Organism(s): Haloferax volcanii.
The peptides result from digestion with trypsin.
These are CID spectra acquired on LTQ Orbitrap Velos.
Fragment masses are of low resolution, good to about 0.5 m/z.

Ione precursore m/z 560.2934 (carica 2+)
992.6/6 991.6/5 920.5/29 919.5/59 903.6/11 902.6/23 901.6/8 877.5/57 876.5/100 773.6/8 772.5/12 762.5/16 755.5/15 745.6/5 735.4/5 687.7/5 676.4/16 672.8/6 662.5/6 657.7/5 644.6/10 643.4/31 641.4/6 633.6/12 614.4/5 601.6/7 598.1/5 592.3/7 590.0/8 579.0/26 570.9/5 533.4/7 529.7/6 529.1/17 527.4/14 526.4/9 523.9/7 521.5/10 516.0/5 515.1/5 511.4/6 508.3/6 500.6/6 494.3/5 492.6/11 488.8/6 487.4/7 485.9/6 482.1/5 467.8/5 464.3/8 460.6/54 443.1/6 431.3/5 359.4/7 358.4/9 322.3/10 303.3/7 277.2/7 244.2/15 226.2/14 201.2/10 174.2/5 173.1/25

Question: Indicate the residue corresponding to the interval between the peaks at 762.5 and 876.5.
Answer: Delta = 114.0; match: asparagine (N) (residue mass 114.0).

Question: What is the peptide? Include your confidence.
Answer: SIFERENPK (0.99)

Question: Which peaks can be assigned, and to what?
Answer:
| m/z | ion |
|---|---|
| 173.1 | a2 |
| 201.2 | b2 |
| 226.2 | y2-H2O |
| 244.2 | y2 |
| 322.3 | y5++ |
| 358.4 | y3 |
| 460.6 | y7++ |
| 643.4 | y5 |
| 762.5 | b6 |
| 772.5 | y6 |
| 876.5 | b7 |
| 877.5 | b7 iso1 |
| 901.6 | y7-H2O |
| 902.6 | y7-NH3 |
| 903.6 | y7-NH3 iso1 |
| 919.5 | y7 |
| 920.5 | y7 iso1 |

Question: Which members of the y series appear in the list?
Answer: y2, y3, y5, y6 and y7.

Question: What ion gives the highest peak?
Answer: m/z 876.5 is labelled b7, which refers to the first 7 residues (SIFEREN), charge 1+.

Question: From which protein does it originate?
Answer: CBS domain-containing protein (FQA18_03875, A0A558GDP7), residues 25 to 33 (not unique: other genes encoding it, 1).

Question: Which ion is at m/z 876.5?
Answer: The ion b7 gives the peak at m/z 876.5; it corresponds to the first 7 residues (SIFEREN), charge 1+.